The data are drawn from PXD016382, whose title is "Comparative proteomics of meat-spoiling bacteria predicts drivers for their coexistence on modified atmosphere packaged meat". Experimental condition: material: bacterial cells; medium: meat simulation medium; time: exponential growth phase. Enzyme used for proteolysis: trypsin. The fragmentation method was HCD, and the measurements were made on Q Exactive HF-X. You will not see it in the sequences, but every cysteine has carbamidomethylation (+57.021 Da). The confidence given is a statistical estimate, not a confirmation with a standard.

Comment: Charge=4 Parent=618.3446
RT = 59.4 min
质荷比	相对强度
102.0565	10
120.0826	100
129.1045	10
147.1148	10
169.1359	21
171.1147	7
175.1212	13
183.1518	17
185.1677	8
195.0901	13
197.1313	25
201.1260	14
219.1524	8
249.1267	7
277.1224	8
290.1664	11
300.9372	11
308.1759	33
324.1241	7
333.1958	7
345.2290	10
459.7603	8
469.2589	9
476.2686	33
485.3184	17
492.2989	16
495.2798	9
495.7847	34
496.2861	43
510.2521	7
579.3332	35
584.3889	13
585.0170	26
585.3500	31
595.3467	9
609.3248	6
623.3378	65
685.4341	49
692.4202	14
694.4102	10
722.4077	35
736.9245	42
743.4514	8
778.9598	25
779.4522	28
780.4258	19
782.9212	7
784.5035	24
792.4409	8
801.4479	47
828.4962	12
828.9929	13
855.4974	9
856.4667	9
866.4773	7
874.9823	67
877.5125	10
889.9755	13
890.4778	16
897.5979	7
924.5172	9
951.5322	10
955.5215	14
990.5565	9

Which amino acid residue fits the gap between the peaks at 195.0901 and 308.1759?
Observed difference: 113.0858. Matching residue: leucine or isoleucine (L/I). Residue mass: 113.0841.

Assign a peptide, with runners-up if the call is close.
1. HGIPAFVFESLRPTPELSFAVR 0.99

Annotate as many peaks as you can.
102.0565: E immonium | 120.0826: F immonium | 171.1147: GI internal | 175.1212: y1 | 195.0901: b2 | 201.1260: SL internal | 249.1267: FE-CO internal | 277.1224: FE internal | 290.1664: y5^2 | 308.1759: b3 | 345.2290: y3 | 459.7603: y8^2 | 476.2686: b5 | 492.2989: y4 | 579.3332: y5 | 595.3467: a6 | 623.3378: b6 | 692.4202: y6 | 694.4102: a7 | 722.4077: b7 | 736.9245: y13^2 | 792.4409: y14-H2O^2 | 801.4479: y14^2 | 874.9823: y15^2 | 889.9755: b16^2 | 890.4778: b16^2 13C | 924.5172: y16^2

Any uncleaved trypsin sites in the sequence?
Zero.

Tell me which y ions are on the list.
y1, y3, y4, y5, y6, y8, y13, y14, y15 and y16.